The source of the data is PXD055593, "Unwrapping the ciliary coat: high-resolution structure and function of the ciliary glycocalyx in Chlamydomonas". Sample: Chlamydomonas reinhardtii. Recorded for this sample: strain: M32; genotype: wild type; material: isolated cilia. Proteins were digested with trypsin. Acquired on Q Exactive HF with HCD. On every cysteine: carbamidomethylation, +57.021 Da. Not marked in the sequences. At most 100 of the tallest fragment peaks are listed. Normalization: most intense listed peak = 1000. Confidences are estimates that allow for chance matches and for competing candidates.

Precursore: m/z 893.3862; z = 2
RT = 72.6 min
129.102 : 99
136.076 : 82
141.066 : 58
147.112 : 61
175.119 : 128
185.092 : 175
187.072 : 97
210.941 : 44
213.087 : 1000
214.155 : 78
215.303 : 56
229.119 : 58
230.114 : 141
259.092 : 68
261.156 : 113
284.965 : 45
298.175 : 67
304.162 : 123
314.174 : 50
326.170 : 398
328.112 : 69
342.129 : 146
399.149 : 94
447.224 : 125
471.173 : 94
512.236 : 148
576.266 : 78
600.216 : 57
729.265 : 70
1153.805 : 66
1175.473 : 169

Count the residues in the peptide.
A total of 17 residues.

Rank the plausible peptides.
ADPDLVPDEEEEGEGGK
Est. probability: 99%

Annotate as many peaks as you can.
y1-H2O = 129.10 | y1 = 147.11 | b2 = 187.07 | y3 = 261.16 | int(PDL) = 326.17 | int(DPD) = 328.11 | int(PDE) = 342.13 | b4 = 399.15 | y5 = 447.22 | int(PDEE) = 471.17 | b5 = 512.24 | y6 = 576.27 | int(PDEEE) = 600.22 | y11 = 1175.47

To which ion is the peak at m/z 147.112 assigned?
The peak at m/z 147.112 is y1: the last residue (K), charge 1+.

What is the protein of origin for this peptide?
Uncharacterized protein (CHLRE_09g389150v5, A0A2K3DDM6), residues 530 to 546.